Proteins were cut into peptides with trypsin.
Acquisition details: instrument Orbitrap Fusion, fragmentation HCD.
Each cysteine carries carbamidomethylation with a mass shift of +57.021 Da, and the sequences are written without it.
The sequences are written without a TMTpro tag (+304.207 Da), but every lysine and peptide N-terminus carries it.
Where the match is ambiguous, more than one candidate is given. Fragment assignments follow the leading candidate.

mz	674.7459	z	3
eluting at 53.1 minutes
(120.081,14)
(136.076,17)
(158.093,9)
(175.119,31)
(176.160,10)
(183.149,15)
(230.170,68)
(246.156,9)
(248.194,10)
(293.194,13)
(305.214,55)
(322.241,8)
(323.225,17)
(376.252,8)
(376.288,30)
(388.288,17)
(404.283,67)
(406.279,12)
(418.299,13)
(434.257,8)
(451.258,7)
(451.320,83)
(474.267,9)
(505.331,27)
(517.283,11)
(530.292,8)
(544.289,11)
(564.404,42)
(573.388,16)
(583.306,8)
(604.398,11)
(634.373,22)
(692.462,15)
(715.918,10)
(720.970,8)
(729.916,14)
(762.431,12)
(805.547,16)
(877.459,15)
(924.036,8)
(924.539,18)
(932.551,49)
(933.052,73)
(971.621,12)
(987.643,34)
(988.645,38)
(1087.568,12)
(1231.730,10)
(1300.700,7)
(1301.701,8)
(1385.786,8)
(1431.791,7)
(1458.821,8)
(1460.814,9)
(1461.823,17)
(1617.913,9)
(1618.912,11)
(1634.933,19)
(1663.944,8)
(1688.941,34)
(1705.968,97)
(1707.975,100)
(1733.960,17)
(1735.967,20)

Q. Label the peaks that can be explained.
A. 451.320 (y1), 564.404 (y2), 692.462 (y3), 805.547 (y4), 573.388 (y7 2+), 404.283 (b1), 505.331 (b2), 634.373 (b3), 762.431 (b4), 877.459 (b5), 517.283 (b6 2+), 1458.821 (b10), 729.916 (b10 2+), 1087.568 (b7-NH3), 544.289 (b7-NH3 2+), 376.288 (a1), 305.214 (tag ion)

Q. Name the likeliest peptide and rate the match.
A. VTEQDRAILQLK
ID confidence: confident

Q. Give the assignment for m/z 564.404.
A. m/z 564.404 represents y2, namely the last 2 residues (LK), charge 1+.

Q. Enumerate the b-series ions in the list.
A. b1, b2, b3, b4, b5, b6 and b10.

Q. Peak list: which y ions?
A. y1, y2, y3, y4 and y7.

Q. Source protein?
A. Charged multivesicular body protein 6 (Chmp6, A0A8I6AQ75), residues 13 to 24.